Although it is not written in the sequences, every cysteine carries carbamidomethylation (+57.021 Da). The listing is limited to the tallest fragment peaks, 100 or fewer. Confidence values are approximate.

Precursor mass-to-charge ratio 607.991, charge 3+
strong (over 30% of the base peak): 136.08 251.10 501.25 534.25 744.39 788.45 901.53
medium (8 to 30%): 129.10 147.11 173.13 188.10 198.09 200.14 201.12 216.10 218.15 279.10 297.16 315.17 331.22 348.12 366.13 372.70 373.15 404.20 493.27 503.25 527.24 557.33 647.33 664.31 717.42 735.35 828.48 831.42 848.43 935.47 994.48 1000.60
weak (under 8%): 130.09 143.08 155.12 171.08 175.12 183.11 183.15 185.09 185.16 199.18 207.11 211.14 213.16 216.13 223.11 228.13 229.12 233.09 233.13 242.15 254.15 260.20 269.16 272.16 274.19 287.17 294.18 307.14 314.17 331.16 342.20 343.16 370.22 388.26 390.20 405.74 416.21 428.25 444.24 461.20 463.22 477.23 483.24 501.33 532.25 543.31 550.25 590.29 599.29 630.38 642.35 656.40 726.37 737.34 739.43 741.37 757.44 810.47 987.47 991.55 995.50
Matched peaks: 129.10 [y1-H2O], 130.09 [y1-NH3], 136.08 [Y immonium], 147.11 [y1], 200.14 [y2-H2O], 201.12 [y2-NH3], 216.13 [b2], 218.15 [y2], 254.15 [internal VTA-H2O], 272.16 [internal VTA], 315.17 [y3-H2O], 331.16 [b3], 342.20 [internal DII], 370.22 [b7-H2O++], 372.70 [y8++], 390.20 [y4], 405.74 [b8-H2O++], 416.21 [y9++], 444.24 [b4], 477.23 [y5], 527.24 [internal PLGSGD], 534.25 [y6], 557.33 [b5], 647.33 [y7], 656.40 [b6], 726.37 [y8-H2O], 739.43 [b7-H2O], 744.39 [y8], 757.44 [b7], 810.47 [b8-H2O], 828.48 [b8], 831.42 [y9], 991.55 [b9], 994.48 [y10]
Best match: SKDIIVTAYSPLGSGDAK - high
Chemical formula: C80H132N20O28
Monoisotopic mass: 1820.9520 Da
Intensity explained: 35%
Bond coverage: 15 of 17
Taxon: Psylliodes chrysocephalus
Residues the ladder does not order: S1-K2, G15-D16
Probable second peptide in the scan: DYSLAYPPCK/2 at m/z 607.28, with 279.10 [b2], 307.14 [y2], 366.13 [b3], 404.20 [y3], 501.25 [y4], 550.25 [b5], 664.31 [y5], 735.35 [y6], 848.43 [y7], 935.47 [y8]

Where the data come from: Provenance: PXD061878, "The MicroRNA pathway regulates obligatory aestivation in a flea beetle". Organism: Psylliodes chrysocephalus. Experimental condition: material: whole body, adult females (pool of 4). Proteins were proteolysed with trypsin. Fragmentation: HCD; instrument: Q Exactive.